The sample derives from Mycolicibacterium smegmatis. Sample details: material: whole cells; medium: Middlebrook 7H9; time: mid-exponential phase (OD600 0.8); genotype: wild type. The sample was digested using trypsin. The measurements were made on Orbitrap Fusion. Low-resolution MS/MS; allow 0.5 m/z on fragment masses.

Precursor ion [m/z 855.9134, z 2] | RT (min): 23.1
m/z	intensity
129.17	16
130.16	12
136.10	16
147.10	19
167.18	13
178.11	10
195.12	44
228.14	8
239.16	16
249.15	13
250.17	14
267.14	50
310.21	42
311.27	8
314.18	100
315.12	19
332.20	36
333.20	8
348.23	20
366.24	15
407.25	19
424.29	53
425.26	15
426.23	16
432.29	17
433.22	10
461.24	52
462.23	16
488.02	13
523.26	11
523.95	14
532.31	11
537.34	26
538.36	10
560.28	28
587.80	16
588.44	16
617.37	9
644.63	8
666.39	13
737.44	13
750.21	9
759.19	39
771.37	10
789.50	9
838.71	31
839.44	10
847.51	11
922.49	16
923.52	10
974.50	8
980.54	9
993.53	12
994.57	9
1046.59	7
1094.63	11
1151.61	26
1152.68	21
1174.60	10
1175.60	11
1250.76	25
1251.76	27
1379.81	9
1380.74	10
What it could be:
1) GHHEVGTAGQAEINYK - 0.99
Mods: none | Molecular formula: C73H111N23O25 | Intensity explained: 67% | Bond coverage: 13 of 15 | Protein: Glutamine synthetase (glnA, A0R079) | Protein positions: 216-231 | Organism: Mycolicibacterium smegmatis | Neutral mass: 1709.812 Da | Residues whose order the peaks leave open: G1-H2, G9-Q10
Labelled peaks: 129.17 [y1-H2O], 136.10 [imm(Y)], 147.10 [y1], 167.18 [a2], 195.12 [b2], 310.21 [y2], 314.18 [b3-H2O], 332.20 [b3], 407.25 [y3-NH3], 424.29 [y3], 425.26 [y3 13C], 461.24 [b4], 462.23 [b4 13C], 523.26 [b11^2], 532.31 [a5], 537.34 [y4], 538.36 [y4 13C], 560.28 [b5], 587.80 [b12^2], 617.37 [b6], 666.39 [y5], 737.44 [y6], 759.19 [y14^2], 771.37 [b8-H2O], 789.50 [b8], 922.49 [y8], 923.52 [y8 13C], 974.50 [b10], 993.53 [y9], 994.57 [y9 13C], 1094.63 [y10], 1151.61 [y11], 1152.68 [y11 13C], 1174.60 [b12], 1250.76 [y12], 1379.81 [y13], 1380.74 [y13 13C]